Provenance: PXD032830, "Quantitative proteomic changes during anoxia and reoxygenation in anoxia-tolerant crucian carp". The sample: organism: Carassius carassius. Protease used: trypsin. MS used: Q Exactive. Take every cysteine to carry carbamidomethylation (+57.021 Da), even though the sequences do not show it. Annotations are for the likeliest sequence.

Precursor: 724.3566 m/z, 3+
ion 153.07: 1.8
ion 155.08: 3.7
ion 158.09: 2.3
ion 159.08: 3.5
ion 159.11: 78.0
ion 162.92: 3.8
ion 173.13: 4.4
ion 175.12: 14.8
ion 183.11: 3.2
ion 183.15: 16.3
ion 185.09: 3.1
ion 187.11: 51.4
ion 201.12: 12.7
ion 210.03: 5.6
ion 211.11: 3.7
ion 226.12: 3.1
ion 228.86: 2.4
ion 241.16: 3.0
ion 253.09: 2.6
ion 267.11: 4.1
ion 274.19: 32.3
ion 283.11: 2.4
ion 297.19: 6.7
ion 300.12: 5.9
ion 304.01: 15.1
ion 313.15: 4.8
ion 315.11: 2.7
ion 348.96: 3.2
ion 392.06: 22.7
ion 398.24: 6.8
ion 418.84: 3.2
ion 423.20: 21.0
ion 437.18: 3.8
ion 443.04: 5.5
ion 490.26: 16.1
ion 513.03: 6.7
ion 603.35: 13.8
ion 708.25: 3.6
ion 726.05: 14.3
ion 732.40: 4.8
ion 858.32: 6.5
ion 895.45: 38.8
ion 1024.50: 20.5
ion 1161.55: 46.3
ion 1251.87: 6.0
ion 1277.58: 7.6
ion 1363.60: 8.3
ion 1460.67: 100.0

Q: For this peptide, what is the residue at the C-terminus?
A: It is arginine (R).

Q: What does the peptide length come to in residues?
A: 20 residues in total.

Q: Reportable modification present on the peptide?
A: No, nothing to report.

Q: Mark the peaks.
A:
mz,ion
175.12,y1
274.19,y2
490.26,y4
603.35,y5
895.45,y7
1024.50,y8
1161.55,y9
1363.60,y11
1460.67,y12
187.11,b2
158.09,y1-NH3
159.11,a2
155.08,internal GP
159.08,internal TG
173.13,internal VT-CO
183.11,internal VT-H2O
185.09,internal PS
201.12,internal VT
253.09,internal DH
267.11,internal HE
300.12,internal PSD
313.15,internal TGGP
437.18,internal PSDH

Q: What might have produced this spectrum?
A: SVVTGGPLPSDHEYELSEVR
Estimated confidence: 99%